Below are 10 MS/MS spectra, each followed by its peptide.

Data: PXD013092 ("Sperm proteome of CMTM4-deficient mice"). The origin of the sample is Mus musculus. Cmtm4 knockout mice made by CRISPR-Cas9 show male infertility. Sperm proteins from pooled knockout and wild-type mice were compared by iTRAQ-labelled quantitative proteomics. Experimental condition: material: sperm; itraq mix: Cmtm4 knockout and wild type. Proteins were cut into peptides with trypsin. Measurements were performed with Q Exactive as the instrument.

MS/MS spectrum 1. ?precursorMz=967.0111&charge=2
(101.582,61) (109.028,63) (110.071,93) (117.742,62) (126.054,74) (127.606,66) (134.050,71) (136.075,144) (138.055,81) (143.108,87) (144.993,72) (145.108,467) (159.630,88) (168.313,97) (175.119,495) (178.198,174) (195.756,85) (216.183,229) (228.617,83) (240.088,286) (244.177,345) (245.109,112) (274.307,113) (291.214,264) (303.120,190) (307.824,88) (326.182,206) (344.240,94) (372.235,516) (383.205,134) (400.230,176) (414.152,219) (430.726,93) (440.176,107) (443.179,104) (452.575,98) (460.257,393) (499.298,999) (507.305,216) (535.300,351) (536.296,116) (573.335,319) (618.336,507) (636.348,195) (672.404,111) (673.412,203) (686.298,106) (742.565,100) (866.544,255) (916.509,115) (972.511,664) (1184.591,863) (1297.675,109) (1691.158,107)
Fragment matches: 175.119 (y1+ +R), 400.230 (y4+ +GPA), 499.298 (y5+ +V), 972.511 (y10+), 1184.591 (y12+ +PD), 1297.675 (y13+ +L), 244.177 (b1+ +(itraq4)-V), 372.235 (b2+ +Q), 535.300 (b3+ +Y), 636.348 (b4+ +T), 326.182 (y3-NH3+), 383.205 (y4-NH3+), 618.336 (b4-H2O+), 216.183 (a1+), 344.240 (a2+), 507.305 (a3+), 136.075 (imm Y), 145.108 (cleaved tag)
First choice: (itraq4)-VQYTLPDGSTLDVGPAR - secure, 99%
Share of listed intensity explained: 59%
Protein's organism: Mus musculus
Measured neutral mass: 1932.008 Da

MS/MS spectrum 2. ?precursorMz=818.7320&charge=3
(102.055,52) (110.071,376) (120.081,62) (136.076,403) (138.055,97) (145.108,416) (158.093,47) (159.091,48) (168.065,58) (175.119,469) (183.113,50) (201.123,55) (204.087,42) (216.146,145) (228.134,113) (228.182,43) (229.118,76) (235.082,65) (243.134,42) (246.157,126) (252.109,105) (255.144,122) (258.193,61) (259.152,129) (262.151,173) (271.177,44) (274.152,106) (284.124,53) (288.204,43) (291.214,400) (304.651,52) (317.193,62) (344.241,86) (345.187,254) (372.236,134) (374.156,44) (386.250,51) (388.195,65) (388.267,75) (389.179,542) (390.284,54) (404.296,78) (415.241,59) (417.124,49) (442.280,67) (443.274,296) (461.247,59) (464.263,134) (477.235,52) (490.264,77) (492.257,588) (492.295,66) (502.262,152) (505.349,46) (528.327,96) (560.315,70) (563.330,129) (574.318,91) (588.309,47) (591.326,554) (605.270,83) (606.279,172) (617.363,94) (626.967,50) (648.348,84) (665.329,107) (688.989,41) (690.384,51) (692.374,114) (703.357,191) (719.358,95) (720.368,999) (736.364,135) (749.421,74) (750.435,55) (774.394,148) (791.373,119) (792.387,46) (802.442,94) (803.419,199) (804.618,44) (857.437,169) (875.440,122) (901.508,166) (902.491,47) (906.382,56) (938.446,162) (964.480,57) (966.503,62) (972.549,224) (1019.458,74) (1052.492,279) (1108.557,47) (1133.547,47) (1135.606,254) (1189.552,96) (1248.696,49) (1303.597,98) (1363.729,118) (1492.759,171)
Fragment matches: 175.119 (y1+ +R), 288.204 (y2+ +L), 938.446 (y7+), 1052.492 (y8+ +N), 1189.552 (y9+ +H), 1303.597 (y10+ +N), 259.152 (b1+ +(itraq4)-N), 372.236 (b2+ +L), 443.274 (b3+ +A), 574.318 (b4+ +M), 703.357 (b5+ +E), 774.394 (b6+ +A), 875.440 (b7+ +T), 158.093 (y1-NH3+), 271.177 (y2-NH3+), 857.437 (b7-H2O+), 344.241 (a2+), 102.055 (imm E), 110.071 (imm H), 120.081 (imm F), 136.076 (imm Y), 145.108 (cleaved tag)
First choice: (itraq4)-NLAMEATYINHNFSQQC(cam)LR - secure, 99%
Share of listed intensity explained: 29%
Protein's organism: Mus musculus
Measured neutral mass: 2453.174 Da

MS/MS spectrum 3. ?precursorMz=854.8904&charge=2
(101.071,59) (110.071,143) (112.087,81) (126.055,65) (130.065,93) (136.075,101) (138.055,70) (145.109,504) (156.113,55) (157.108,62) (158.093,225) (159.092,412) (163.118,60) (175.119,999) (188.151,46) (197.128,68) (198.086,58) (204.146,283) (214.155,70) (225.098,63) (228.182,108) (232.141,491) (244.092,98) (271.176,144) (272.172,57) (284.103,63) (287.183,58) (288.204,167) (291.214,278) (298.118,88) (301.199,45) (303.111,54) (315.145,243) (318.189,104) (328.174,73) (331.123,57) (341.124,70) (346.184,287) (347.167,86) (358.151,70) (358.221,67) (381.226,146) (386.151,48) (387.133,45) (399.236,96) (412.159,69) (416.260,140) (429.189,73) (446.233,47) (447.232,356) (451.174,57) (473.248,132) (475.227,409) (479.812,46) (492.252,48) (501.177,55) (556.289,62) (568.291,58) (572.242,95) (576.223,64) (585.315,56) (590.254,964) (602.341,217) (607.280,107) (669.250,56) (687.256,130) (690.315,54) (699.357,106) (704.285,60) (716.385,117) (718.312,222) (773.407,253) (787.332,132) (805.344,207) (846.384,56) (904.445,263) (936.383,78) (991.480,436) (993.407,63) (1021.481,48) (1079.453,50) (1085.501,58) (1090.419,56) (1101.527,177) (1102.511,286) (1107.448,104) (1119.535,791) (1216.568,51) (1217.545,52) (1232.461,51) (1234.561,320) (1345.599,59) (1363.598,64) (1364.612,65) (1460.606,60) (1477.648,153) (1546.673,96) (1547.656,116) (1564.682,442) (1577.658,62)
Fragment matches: 175.119 (y1+ +R), 288.204 (y2+ +I), 416.260 (y3+ +Q), 602.341 (y4+ +W), 716.385 (y5+ +N), 773.407 (y6+ +G), 904.445 (y7+ +M), 991.480 (y8+ +S), 1119.535 (y9+ +Q), 1234.561 (y10+ +D), 1363.598 (y11+ +E), 1477.648 (y12+ +N), 232.141 (b1+ +(itraq4)-S), 346.184 (b2+ +N), 475.227 (b3+ +E), 590.254 (b4+ +D), 718.312 (b5+ +Q), 805.344 (b6+ +S), 936.383 (b7+ +M), 993.407 (b8+ +G), 1107.448 (b9+ +N), 157.108 (y1-H2O+), 158.093 (y1-NH3+), 271.176 (y2-NH3+), 399.236 (y3-NH3+), 585.315 (y4-NH3+), 699.357 (y5-NH3+), 1101.527 (y9-H2O+), 1102.511 (y9-NH3+), 1217.545 (y10-NH3+), 1345.599 (y11-H2O+), 328.174 (b2-H2O+), 572.242 (b4-H2O+), 787.332 (b6-H2O+), 1090.419 (b9-NH3+), 204.146 (a1+), 318.189 (a2+), 447.232 (a3+), 690.315 (a5+), 1079.453 (a9+), 846.384 (precursor-NH3++), 244.092 (internal-NE), 303.111 (internal-MGN), 315.145 (internal-WQ), 331.123 (internal-DQS), 358.151 (internal-GNW), 429.189 (internal-NWQ), 101.071 (imm Q), 112.087 (imm R-NH3), 159.092 (imm W), 145.109 (cleaved tag), 1364.612 (y11+ iso1)
First choice: (itraq4)-SNEDQSMGNWQIR - secure, 99%
Share of listed intensity explained: 73%
Protein's organism: Mus musculus
Measured neutral mass: 1707.766 Da

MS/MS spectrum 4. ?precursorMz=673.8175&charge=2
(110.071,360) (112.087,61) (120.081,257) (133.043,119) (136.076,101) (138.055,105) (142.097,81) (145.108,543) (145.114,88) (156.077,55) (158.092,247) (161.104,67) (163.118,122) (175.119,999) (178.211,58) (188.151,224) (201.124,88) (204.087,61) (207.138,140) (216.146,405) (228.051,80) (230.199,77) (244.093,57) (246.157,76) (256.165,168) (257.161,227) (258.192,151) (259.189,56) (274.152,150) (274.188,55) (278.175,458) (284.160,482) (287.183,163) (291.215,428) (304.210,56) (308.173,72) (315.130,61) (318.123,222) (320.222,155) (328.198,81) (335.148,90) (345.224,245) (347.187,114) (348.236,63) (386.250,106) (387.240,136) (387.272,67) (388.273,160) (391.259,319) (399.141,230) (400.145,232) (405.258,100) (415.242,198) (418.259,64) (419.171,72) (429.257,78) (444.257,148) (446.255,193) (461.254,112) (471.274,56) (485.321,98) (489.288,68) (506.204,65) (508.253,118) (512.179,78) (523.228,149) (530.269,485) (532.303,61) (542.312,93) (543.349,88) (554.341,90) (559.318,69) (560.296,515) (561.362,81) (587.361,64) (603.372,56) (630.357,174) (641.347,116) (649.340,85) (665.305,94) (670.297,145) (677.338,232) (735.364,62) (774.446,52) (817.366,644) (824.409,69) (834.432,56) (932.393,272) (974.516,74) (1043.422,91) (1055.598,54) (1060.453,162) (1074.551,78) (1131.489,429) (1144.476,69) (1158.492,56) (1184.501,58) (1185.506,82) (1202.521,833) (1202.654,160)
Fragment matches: 175.119 (y1+ +R), 335.148 (y2+ +C(cam)), 523.228 (y4+ +ST), 670.297 (y5+ +F), 817.366 (y6+ +F), 932.393 (y7+ +D), 1060.453 (y8+ +Q), 1131.489 (y9+ +A), 216.146 (b1+ +(itraq4)-A), 287.183 (b2+ +A), 415.242 (b3+ +Q), 530.269 (b4+ +D), 677.338 (b5+ +F), 824.409 (b6+ +F), 158.092 (y1-NH3+), 318.123 (y2-NH3+), 419.171 (y3-NH3+), 506.204 (y4-NH3+), 1043.422 (y8-NH3+), 188.151 (a1+), 259.189 (a2+), 649.340 (a5+), 665.305 (precursor-NH3++), 315.130 (internal-AQD), 112.087 (imm R-NH3), 120.081 (imm F), 133.043 (imm C(cam)), 145.108 (cleaved tag)
First choice: (itraq4)-AAQDFFSTC(cam)R - secure, 99%
Share of listed intensity explained: 40%
Protein's organism: Mus musculus
Measured neutral mass: 1345.620 Da

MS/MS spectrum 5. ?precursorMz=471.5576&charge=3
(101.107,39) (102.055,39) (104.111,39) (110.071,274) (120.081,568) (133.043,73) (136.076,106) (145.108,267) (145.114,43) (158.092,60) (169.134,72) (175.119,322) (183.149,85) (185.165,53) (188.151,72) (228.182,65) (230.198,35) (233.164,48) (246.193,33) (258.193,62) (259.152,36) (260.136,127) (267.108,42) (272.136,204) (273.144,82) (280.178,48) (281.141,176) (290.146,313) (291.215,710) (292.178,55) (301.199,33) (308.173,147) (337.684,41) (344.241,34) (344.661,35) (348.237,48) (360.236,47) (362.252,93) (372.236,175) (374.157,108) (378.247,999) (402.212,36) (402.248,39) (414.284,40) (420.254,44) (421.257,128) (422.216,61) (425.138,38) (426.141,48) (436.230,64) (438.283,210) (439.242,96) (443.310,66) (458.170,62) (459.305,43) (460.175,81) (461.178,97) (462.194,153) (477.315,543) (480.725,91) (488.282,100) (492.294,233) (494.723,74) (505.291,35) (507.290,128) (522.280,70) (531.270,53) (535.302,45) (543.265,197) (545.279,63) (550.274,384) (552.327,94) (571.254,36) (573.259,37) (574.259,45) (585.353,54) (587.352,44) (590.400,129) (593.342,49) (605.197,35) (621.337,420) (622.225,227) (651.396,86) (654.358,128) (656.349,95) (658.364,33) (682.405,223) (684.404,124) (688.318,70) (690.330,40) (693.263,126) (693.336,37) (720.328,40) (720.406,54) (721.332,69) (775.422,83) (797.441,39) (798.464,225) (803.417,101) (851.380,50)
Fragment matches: 175.119 (y1+ +R), 290.146 (y2+ +D), 462.194 (y4+ +GD), 622.225 (y5+ +C(cam)), 693.263 (y6+ +A), 308.173 (b1+ +(itraq4)-Y), 421.257 (b2+ +L), 492.294 (b3+ +A), 621.337 (b4+ +E), 720.406 (b5+ +V), 158.092 (y1-NH3+), 272.136 (y2-H2O+), 605.197 (y5-NH3+), 280.178 (a1+), 593.342 (a4+), 102.055 (imm E), 133.043 (imm C(cam)), 136.076 (imm Y), 145.108 (cleaved tag)
First choice: (itraq4)-YLAEVAC(cam)GDDR - secure, 99%
Share of listed intensity explained: 25%
Protein's organism: Mus musculus
Measured neutral mass: 1411.651 Da

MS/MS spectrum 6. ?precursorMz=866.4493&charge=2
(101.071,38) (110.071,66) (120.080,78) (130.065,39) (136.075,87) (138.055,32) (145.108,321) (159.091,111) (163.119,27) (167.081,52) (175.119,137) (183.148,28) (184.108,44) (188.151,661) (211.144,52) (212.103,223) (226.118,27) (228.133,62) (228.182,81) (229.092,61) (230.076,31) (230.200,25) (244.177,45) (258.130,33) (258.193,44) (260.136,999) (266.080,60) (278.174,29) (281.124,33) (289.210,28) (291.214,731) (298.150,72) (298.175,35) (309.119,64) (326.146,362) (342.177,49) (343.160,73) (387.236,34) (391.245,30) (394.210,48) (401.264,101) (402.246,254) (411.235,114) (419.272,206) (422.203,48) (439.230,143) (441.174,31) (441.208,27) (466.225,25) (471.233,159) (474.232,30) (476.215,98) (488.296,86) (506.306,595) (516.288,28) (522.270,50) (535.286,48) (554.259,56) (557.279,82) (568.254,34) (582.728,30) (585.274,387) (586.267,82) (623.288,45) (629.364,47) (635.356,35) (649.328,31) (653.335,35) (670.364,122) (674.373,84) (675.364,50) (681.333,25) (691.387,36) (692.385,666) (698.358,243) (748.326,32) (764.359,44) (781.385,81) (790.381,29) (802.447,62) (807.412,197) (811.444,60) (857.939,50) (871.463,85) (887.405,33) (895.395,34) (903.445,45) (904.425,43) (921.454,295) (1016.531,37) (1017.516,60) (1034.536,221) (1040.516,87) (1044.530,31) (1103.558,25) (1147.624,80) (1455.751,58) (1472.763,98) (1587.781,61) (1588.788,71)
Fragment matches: 291.214 (y1+ +K(itraq4)), 419.272 (y2+ +Q), 506.306 (y3+ +S), 692.385 (y4+ +W), 807.412 (y5+ +D), 921.454 (y6+ +N), 1034.536 (y7+ +L), 1147.624 (y8+ +L), 1472.763 (y11+ +PNN), 260.136 (b1+ +(itraq4)-D), 471.233 (b3+ +PN), 585.274 (b4+ +N), 698.358 (b5+ +L), 811.444 (b6+ +L), 1040.516 (b8+ +ND), 401.264 (y2-H2O+), 402.246 (y2-NH3+), 488.296 (y3-H2O+), 674.373 (y4-H2O+), 675.364 (y4-NH3+), 790.381 (y5-NH3+), 903.445 (y6-H2O+), 904.425 (y6-NH3+), 1016.531 (y7-H2O+), 1017.516 (y7-NH3+), 568.254 (b4-NH3+), 681.333 (b5-NH3+), 557.279 (a4+), 670.364 (a5+), 857.939 (precursor-NH3++), 184.108 (internal-PN-CO), 212.103 (internal-PN), 228.133 (internal-NL), 229.092 (internal-NN), 230.076 (internal-ND), 326.146 (internal-PNN), 342.177 (internal-NNL), 343.160 (internal-LND), 439.230 (internal-PNNL), 101.071 (imm Q), 159.091 (imm W), 145.108 (cleaved tag)
First choice: (itraq4)-DPNNLLNDWSQK(itraq4) - secure, 99%
Share of listed intensity explained: 69%
Protein's organism: Mus musculus
Measured neutral mass: 1730.884 Da

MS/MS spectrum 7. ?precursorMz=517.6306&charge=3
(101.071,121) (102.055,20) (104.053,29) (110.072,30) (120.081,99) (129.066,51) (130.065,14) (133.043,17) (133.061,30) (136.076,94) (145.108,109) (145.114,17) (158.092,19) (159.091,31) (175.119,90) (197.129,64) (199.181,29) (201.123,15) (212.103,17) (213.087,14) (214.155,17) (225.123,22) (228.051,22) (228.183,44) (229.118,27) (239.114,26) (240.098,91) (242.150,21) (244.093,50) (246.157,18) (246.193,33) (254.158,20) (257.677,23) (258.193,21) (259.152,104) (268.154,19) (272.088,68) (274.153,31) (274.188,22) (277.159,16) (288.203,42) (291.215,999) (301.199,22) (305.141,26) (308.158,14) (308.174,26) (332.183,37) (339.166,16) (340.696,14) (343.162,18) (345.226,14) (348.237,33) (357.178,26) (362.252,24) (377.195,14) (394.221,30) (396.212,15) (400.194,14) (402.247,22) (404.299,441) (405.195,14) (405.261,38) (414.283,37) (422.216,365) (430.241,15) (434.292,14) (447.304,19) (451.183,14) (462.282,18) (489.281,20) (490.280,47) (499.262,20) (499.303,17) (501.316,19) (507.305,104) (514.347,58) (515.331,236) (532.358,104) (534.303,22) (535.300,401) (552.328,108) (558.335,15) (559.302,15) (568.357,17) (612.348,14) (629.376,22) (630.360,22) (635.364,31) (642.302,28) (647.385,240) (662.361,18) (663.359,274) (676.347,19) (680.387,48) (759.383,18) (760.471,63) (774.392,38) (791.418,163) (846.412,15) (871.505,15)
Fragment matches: 291.215 (y1+ +K(itraq4)), 404.299 (y2+ +L), 532.358 (y3+ +Q), 647.385 (y4+ +D), 760.471 (y5+ +L), 259.152 (b1+ +(itraq4)-N), 422.216 (b2+ +Y), 535.300 (b3+ +L), 663.359 (b4+ +Q), 791.418 (b5+ +Q), 274.188 (y1-NH3+), 514.347 (y3-H2O+), 515.331 (y3-NH3+), 629.376 (y4-H2O+), 630.360 (y4-NH3+), 871.505 (y6-NH3+), 774.392 (b5-NH3+), 394.221 (a2+), 507.305 (a3+), 635.364 (a4+), 201.123 (internal-LD-CO), 214.155 (internal-LQ-CO), 229.118 (internal-LD), 242.150 (internal-LQ), 244.093 (internal-DQ), 357.178 (internal-QLD), 101.071 (imm Q), 136.076 (imm Y), 145.108 (cleaved tag)
First choice: (itraq4)-NYLQQLDQLK(itraq4) - secure, 99%
Share of listed intensity explained: 68%
Protein's organism: Mus musculus
Measured neutral mass: 1549.870 Da

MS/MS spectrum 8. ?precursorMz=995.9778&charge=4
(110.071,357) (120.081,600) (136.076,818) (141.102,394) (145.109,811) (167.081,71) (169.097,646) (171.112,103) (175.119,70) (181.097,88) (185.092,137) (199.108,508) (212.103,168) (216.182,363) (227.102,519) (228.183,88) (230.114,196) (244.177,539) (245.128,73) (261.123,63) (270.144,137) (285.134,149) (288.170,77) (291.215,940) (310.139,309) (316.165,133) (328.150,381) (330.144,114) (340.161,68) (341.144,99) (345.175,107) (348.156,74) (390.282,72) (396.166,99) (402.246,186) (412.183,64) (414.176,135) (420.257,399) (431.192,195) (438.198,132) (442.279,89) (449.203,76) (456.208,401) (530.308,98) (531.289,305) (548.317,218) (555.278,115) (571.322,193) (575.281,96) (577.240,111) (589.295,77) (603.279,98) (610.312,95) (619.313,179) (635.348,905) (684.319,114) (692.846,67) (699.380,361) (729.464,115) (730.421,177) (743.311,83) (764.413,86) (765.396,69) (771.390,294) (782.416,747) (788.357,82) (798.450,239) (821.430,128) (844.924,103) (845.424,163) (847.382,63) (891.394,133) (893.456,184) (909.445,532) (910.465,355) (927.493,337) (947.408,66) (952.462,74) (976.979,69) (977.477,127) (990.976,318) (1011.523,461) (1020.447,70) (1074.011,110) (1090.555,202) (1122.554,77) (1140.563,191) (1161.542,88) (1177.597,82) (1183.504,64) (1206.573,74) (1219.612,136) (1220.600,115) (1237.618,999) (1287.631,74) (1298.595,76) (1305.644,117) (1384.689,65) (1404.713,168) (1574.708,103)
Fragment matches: 291.215 (y1+ +K(itraq4)), 420.257 (y2+ +E), 548.317 (y3+ +Q), 635.348 (y4+ +S), 782.416 (y5+ +F), 1011.523 (y7+ +TQ), 1140.563 (y8+ +E), 1237.618 (y9+ +P), 619.313 (y9++), 1384.689 (y10+ +F), 692.846 (y10++), 952.462 (y15++), 244.177 (b1+ +(itraq4)-V), 442.279 (b3+ +PT), 571.322 (b4+ +E), 699.380 (b5+ +Q), 798.450 (b6+ +V), 927.493 (b7+ +E), 1090.555 (b8+ +Y), 1177.597 (b9+ +S), 1305.644 (b10+ +Q), 1404.713 (b11+ +V), 771.390 (b12++ +H), 844.924 (b13++ +F), 909.445 (b14++ +E), 990.976 (b15++ +Y), 402.246 (y2-H2O+), 530.308 (y3-H2O+), 531.289 (y3-NH3+), 764.413 (y5-H2O+), 765.396 (y5-NH3+), 893.456 (y6-NH3+), 1122.554 (y8-H2O+), 1219.612 (y9-H2O+), 610.312 (y9-H2O++), 1287.631 (b10-H2O+), 1074.011 (b17-H2O++), 216.182 (a1+), 141.102 (internal-PA-CO), 167.081 (internal-PS-H2O), 169.097 (internal-PA), 171.112 (internal-PT-CO), 181.097 (internal-PT-H2O), 185.092 (internal-PS), 199.108 (internal-PT), 212.103 (internal-TQ-H2O), 227.102 (internal-PE), 230.114 (internal-TQ), 245.128 (internal-FP), 261.123 (internal-YP), 270.144 (internal-TPA), 285.134 (internal-HF), 310.139 (internal-PTE-H2O), 316.165 (internal-PAF), 328.150 (internal-PTE), 330.144 (internal-YPS-H2O), 348.156 (internal-YPS), 396.166 (internal-HFE-H2O), 414.176 (internal-HFE), 449.203 (internal-PSYT), 456.208 (internal-PTEQ), 555.278 (internal-PTEQV), 577.240 (internal-HFEY), 603.279 (internal-PETQF), 684.319 (internal-PTEQVE), 110.071 (imm H), 120.081 (imm F), 136.076 (imm Y), 145.109 (cleaved tag), 845.424 (b13++ iso1)
First choice: (itraq4)-VPTEQVEYSQVHFEYPSYTPAFPETQFSQEK(itraq4) - secure, 99%
Share of listed intensity explained: 86%
Protein's organism: Mus musculus
Measured neutral mass: 3979.882 Da

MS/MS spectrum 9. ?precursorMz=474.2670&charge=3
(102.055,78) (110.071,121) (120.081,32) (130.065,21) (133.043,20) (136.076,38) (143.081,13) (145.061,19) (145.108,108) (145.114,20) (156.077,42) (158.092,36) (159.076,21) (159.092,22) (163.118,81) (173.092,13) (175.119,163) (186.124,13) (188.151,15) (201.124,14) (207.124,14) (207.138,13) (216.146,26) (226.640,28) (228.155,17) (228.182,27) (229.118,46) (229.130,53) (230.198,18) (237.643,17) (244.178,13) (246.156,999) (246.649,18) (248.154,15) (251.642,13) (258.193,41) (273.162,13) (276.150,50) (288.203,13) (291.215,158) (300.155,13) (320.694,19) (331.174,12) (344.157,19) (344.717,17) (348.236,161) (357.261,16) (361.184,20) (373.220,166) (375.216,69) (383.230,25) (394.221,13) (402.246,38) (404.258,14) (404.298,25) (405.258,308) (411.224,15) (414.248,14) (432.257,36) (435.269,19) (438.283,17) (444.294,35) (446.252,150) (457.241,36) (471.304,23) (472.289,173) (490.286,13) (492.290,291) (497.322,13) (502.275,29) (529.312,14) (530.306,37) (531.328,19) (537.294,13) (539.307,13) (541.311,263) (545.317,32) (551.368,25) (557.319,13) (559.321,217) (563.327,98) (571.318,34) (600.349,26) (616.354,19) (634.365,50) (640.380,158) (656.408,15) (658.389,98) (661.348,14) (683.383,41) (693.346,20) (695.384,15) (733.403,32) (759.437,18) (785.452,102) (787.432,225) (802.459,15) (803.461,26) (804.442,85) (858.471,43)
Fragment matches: 291.215 (y1+ +K(itraq4)), 348.236 (y2+ +G), 405.258 (y3+ +G), 492.290 (y4+ +S), 246.649 (y4++), 563.327 (y5+ +A), 634.365 (y6+ +A), 258.193 (b1+ +(itraq4)-I), 373.220 (b2+ +D), 472.289 (b3+ +V), 559.321 (b4+ +S), 658.389 (b5+ +V), 787.432 (b6+ +E), 858.471 (b7+ +A), 237.643 (y4-H2O++), 545.317 (y5-H2O+), 273.162 (y5-H2O++), 616.354 (y6-H2O+), 541.311 (b4-H2O+), 640.380 (b5-H2O+), 230.198 (a1+), 444.294 (a3+), 531.328 (a4+), 759.437 (a6+), 143.081 (internal-AA), 145.061 (internal-SG), 159.076 (internal-AS), 201.124 (internal-VE-CO), 229.118 (internal-VE), 300.155 (internal-VEA), 102.055 (imm E), 145.108 (cleaved tag)
First choice: (itraq4)-IDVSVEAASGGK(itraq4) - secure, 99%
Share of listed intensity explained: 49%
Protein's organism: Mus musculus
Measured neutral mass: 1419.779 Da

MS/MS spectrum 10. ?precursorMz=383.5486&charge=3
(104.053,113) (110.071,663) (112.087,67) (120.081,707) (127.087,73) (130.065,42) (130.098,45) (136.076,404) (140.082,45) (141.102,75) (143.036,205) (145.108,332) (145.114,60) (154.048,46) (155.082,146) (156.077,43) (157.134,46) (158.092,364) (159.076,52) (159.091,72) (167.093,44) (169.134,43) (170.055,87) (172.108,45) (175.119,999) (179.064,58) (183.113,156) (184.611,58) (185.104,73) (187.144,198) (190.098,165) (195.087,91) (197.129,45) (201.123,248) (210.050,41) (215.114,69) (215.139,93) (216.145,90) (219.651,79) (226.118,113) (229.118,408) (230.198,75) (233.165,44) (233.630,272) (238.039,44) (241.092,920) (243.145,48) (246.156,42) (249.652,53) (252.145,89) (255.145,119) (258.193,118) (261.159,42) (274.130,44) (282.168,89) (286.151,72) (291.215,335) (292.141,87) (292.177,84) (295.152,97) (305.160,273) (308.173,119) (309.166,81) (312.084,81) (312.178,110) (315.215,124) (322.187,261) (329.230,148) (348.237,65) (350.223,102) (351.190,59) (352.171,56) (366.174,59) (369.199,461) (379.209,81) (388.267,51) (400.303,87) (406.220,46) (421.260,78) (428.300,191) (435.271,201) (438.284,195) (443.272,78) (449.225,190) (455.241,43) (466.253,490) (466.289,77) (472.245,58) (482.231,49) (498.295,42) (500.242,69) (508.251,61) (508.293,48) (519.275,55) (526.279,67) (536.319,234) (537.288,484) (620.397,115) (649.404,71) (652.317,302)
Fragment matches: 175.119 (y1+ +R), 322.187 (y2+ +F), 435.271 (y3+ +I), 536.319 (y4+ +T), 649.404 (y5+ +L), 282.168 (b1+ +(itraq4)-H), 369.199 (b2+ +S), 185.104 (b2++), 500.242 (b3+ +M), 158.092 (y1-NH3+), 305.160 (y2-NH3+), 351.190 (b2-H2O+), 482.231 (b3-H2O+), 472.245 (a3+), 104.053 (imm M), 110.071 (imm H), 112.087 (imm R-NH3), 120.081 (imm F), 145.108 (cleaved tag)
First choice: (itraq4)-HSMLTIFR - secure, 99%
Share of listed intensity explained: 34%
Protein's organism: Mus musculus
Measured neutral mass: 1147.624 Da